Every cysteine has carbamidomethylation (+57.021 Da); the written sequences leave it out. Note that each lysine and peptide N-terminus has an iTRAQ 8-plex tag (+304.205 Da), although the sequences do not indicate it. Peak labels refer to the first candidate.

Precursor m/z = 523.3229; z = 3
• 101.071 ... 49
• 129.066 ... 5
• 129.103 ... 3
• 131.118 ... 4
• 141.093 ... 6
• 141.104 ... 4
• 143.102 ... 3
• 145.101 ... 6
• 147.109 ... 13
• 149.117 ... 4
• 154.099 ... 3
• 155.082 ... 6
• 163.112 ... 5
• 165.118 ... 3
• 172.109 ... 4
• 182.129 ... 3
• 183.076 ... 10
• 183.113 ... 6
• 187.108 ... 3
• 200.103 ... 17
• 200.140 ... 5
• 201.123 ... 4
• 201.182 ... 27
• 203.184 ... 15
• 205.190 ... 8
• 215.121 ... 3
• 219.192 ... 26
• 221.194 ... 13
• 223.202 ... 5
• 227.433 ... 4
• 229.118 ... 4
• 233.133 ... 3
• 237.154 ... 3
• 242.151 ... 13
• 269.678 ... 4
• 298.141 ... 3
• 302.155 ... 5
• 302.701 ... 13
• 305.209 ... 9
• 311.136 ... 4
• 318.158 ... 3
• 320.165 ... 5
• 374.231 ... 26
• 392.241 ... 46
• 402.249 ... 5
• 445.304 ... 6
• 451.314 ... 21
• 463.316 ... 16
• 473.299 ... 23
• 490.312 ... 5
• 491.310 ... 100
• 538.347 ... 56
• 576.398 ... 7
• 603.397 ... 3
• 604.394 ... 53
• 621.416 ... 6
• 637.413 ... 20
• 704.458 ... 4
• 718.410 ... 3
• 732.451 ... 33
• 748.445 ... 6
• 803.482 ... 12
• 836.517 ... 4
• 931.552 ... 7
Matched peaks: 451.314 y_1+ +K | 538.347 y_2+ +S | 269.678 y_2++ | 637.413 y_3+ +V | 836.517 y_5+ +AQ | 392.241 b_1+ +S | 491.310 b_2+ +V | 604.394 b_3+ +L | 732.451 b_4+ +Q | 803.482 b_5+ +A | 931.552 b_6+ +Q | 748.445 y_4-NH3+ | 374.231 y_4-H2O++ | 473.299 b_2-H2O+ | 463.316 a_2+ | 576.398 a_3+ | 704.458 a_4+ | 187.108 internal VS | 200.103 internal QA | 242.151 internal LQ | 101.071 imm. Q | 305.209 intact tag
Top candidate: SVLQAQVSK
Chance of being right: 0.99
PTMs: only the fixed ones
Formula: C55[13C]14H122N18[15N]2O20
Backbone bonds with an ion: 8 of 8
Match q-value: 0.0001

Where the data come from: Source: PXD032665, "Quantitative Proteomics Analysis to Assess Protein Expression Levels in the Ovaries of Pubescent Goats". Species: Capra hircus. Sample details: strain: Anhui white goat; material: ovary; itraq mix: prepubertal and pubertal ovaries. The protease here was trypsin. Data were collected on Q Exactive HF.